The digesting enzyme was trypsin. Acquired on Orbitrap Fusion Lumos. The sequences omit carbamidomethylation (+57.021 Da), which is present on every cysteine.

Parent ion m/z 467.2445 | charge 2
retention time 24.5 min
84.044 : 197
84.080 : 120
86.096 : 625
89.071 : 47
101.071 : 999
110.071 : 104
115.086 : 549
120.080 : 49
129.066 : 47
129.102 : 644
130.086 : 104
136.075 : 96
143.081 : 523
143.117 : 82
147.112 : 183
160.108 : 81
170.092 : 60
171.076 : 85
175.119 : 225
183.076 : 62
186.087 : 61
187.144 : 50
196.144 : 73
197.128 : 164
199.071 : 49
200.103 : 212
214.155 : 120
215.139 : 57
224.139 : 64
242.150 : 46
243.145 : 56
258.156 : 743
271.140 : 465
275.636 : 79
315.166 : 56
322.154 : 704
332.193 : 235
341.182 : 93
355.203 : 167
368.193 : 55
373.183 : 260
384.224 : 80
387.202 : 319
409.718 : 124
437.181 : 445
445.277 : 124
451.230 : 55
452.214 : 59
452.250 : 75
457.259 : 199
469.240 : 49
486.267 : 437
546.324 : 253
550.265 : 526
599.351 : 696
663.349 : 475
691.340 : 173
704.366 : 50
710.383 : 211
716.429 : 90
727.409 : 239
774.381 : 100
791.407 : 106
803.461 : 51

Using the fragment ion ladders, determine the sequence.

The neutral mass of the precursor (m/z 467.2445, 2+) is 932.474 Da.

From the C-terminus, the y series, with water plus one proton (19.018) as its origin:
y1 175.119: +156.101 = R
y2 322.154: +147.035 = M(+15.99)
y3 437.181: +115.027 = D
y4 550.265: +113.084 = L/I
y5 663.349: +113.084 = L/I
y6 791.407: +128.058 = Q
Step from the last y ion to MH+: 142.07 = a mass that would fit A + A

From a start of one proton (1.007), the b ions read from the N-terminal end:
b2 143.081: +142.074 = a mass that would fit A + A
b3 271.140: +128.059 = Q
b4 384.224: +113.084 = L/I

Sequence with mass gaps: <gap 142.074>QLLDM(ox)R. Each L may be isoleucine.

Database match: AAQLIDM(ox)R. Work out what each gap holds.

AA accounts for the 142.074 gap (calc. 142.074).
Its calculated mass is 932.475 Da, and the precursor gives 932.474.

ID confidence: very high
Ion assignments: 175.119 y1 +R | 322.154 y2 +M(ox) | 437.181 y3 +D | 550.265 y4 +I | 275.636 y4^2 | 663.349 y5 +L | 791.407 y6 +Q | 143.081 b2 +AA | 271.140 b3 +Q | 384.224 b4 +L | 258.156 y2-64 | 373.183 y3-64 | 486.267 y4-64 | 599.351 y5-64 | 727.409 y6-64 | 774.381 y6-17 | 387.202 y6-18^2 | 115.086 a2 | 243.145 a3 | 84.044 Imm-Q-17 | 86.096 Imm-L/I | 101.071 Imm-Q
Further peaks fit a co-eluting peptide: QSGLTLGQK (2+, m/z 466.26): 147.112 y1 | 332.193 y3 | 445.277 y4 | 546.324 y5 | 716.429 y7 | 803.461 y8